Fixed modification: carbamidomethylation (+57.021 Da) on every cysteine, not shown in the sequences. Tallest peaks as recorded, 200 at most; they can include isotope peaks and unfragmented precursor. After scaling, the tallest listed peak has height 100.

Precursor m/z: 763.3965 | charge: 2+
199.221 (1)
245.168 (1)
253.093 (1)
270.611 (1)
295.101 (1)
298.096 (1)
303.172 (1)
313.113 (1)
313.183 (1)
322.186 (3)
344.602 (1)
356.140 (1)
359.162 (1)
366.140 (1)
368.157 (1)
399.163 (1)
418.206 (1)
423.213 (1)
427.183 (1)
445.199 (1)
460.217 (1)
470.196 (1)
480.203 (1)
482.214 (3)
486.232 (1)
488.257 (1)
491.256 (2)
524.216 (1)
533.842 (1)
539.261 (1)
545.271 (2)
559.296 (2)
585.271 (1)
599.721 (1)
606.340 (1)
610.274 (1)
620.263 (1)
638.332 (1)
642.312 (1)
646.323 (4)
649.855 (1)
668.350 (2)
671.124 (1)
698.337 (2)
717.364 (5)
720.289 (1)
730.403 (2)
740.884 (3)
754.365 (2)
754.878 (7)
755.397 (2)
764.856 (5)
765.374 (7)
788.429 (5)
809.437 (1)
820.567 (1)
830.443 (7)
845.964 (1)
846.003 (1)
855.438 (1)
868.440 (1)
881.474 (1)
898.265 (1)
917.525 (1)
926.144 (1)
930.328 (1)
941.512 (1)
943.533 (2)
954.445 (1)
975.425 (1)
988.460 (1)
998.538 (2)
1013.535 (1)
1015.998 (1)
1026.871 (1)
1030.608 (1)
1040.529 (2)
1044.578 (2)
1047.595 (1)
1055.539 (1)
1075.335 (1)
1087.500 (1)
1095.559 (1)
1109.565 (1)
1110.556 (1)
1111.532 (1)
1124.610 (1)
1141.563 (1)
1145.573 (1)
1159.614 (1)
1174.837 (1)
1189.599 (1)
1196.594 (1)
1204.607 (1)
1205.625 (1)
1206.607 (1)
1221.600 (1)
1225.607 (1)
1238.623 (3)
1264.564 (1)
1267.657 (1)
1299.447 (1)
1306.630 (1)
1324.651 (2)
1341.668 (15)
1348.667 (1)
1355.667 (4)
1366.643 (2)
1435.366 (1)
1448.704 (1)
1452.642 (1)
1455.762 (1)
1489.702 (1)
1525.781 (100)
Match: ALHCTILASAGQQR (prob. 99%)
Modified residues: only the fixed ones; Molecular formula: C63H108N22O20S; Share of listed intensity explained: 62%; Cleavages seen: 11 of 13; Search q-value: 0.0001; Protein's organism: Mus musculus; Precursor neutral mass: 1524.778 Da; Termini: one end was not made by the enzyme
Fragment assignments: 303.172 -> y2, 488.257 -> y4, 559.296 -> y5, 646.323 -> y6, 717.364 -> y7, 830.443 -> y8, 943.533 -> y9, 1044.578 -> y10, 1204.607 -> y11, 1341.668 -> y12, 322.186 -> b3, 482.214 -> b4, 809.437 -> b7, 1095.559 -> b11, 1324.651 -> y12-NH3, 1205.625 -> b12-H2O, 1206.607 -> b12-NH3, 754.878 -> precursor-NH3 2+, 1525.781 -> precursor

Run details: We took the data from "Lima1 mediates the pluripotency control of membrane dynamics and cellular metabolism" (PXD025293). The material is from Mus musculus. Experimental condition: treatment: proximity-dependent biotinylation of Lima1 interactors; extract: anti-biotin antibody enrichment of biotinylated peptides. Enzyme used for proteolysis: trypsin. The measurements were made on timsTOF Pro. Where isotope peaks gave a fragment's charge, it was converted to its singly charged m/z.